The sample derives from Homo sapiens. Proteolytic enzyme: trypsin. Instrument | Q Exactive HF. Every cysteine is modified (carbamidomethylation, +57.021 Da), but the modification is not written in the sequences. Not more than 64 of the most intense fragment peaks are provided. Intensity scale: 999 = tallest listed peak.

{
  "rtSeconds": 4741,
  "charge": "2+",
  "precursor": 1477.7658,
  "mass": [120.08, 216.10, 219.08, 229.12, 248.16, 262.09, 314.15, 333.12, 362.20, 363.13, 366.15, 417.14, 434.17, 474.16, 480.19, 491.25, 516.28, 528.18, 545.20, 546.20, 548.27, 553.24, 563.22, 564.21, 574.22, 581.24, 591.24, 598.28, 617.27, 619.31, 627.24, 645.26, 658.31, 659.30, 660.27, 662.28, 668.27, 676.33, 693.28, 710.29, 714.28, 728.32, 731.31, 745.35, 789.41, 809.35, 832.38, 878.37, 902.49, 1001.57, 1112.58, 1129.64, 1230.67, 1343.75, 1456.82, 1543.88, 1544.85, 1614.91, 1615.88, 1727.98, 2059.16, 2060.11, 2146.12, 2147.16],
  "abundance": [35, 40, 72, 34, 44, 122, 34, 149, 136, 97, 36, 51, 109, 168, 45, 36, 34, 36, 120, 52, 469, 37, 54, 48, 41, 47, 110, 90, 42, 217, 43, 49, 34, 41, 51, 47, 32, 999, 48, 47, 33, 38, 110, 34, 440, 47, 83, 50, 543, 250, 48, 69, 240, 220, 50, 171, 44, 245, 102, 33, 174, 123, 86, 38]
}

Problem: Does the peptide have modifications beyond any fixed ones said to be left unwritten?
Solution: Yes. Modification entry: oxidation on M5.

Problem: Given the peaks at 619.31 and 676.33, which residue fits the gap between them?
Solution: They sit 57.02 apart, and that matches glycine (G) (residue mass 57.02).

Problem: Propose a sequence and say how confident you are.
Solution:
#1 VETNM(+15.99)AFSPFSIASLLTQVLLGAGENTK (99%)

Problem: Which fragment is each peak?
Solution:
ion	m/z
y2	248.16
y3	362.20
y4	491.25
y5	548.27
y6	619.31
y7	676.33
y8	789.41
y9	902.49
y10	1001.57
y11	1129.64
y12	1230.67
y13	1343.75
y14	1456.82
y15	1543.88
y16	1614.91
y17	1727.98
y20	2059.16
b2	229.12
b5	591.24
b6	662.28
b7	809.35
y7-H2O	658.31
y7-NH3	659.30
y11-NH3	1112.58
b5-NH3	574.22
b6-CH4SO	598.28
b6-NH3	645.26
b7-CH4SO	745.35
b8-CH4SO	832.38
b8-H2O	878.37
int. TN	216.10
int. NM(+15.99)	262.09
int. NM(+15.99)A	333.12
int. TNM(+15.99)	363.13
int. M(+15.99)AF	366.15
int. TNM(+15.99)A	434.17
int. NM(+15.99)AF	480.19
int. PFSIA	516.28
immonium F	120.08

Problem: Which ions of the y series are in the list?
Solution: y2, y3, y4, y5, y6, y7, y8, y9, y10, y11, y12, y13, y14, y15, y16, y17 and y20.

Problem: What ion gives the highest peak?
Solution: That peak, m/z 676.33, is y7: the last 7 residues (GAGENTK), charge 1+.